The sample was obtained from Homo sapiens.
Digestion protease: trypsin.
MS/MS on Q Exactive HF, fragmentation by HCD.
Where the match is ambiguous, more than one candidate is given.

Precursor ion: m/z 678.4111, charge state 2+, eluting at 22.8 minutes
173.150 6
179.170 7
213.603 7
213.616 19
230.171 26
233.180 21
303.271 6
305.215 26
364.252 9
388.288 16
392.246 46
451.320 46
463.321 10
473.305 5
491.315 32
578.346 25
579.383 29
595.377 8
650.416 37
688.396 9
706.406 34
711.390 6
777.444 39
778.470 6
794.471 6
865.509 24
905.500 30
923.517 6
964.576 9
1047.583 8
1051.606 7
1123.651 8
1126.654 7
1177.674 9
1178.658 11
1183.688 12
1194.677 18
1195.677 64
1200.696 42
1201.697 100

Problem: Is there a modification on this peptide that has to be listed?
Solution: Yes, this peptide carries a TMTpro tag on the N-terminus and a TMTpro tag on K7.

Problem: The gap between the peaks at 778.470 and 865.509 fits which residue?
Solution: The separation is 87.039, consistent with serine (S) at residue mass 87.032.

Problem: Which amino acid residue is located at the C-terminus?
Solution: It is lysine (K).

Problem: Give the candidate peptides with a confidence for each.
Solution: (tmtpro)-SVSQAQK(tmtpro) - 99%

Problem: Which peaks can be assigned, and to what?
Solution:
305.22 intact tag
364.25 a1
392.25 b1
451.32 y1
463.32 a2
473.31 b2-H2O
491.32 b2
578.35 b3
579.38 y2
650.42 y3
688.40 b4-H2O
706.41 b4
777.44 b5
778.47 y4
865.51 y5
905.50 b6
964.58 y6

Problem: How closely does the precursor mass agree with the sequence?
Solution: Theory gives m/z 678.4106; the error is then +0.8 ppm.

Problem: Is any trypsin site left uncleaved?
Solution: None.